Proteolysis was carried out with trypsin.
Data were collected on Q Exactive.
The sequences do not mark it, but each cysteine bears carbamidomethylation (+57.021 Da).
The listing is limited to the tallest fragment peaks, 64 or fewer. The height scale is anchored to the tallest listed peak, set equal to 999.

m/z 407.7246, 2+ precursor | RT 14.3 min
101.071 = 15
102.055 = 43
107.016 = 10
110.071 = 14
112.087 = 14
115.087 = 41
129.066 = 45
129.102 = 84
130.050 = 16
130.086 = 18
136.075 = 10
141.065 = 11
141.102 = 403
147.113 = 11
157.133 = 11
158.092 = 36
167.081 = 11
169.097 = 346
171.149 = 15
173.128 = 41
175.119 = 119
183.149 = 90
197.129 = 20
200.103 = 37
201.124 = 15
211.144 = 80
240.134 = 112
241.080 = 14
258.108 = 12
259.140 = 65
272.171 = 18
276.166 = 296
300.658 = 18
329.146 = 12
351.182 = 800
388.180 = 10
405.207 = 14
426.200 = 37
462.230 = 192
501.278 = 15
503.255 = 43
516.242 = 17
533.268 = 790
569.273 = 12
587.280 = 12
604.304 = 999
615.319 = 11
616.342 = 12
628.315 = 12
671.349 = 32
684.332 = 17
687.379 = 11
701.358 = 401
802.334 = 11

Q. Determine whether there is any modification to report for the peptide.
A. No modifications to list.

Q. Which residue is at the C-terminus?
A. R = arginine.

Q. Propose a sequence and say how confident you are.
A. IPAAGETR (confidence 99%)

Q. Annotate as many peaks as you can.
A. y1 (175.119), y2 (276.166), y3 (405.207), y4 (462.230), y5 (533.268), y6 (604.304), y7 (701.358), y7(2+) (351.182), b2 (211.144), y1-NH3 (158.092), y2-NH3 (259.140), y3-NH3 (388.180), y5-NH3 (516.242), y6-NH3 (587.280), y7-NH3 (684.332), a2 (183.149), int. AG-CO (101.071), int. AG (129.066), int. PA-CO (141.102), int. PA (169.097), int. AAG (200.103), int. PAA (240.134), int. AGE (258.108), int. AAGE (329.146), int. PAAGE (426.200), imm. E (102.055), imm. R-NH3 (112.087)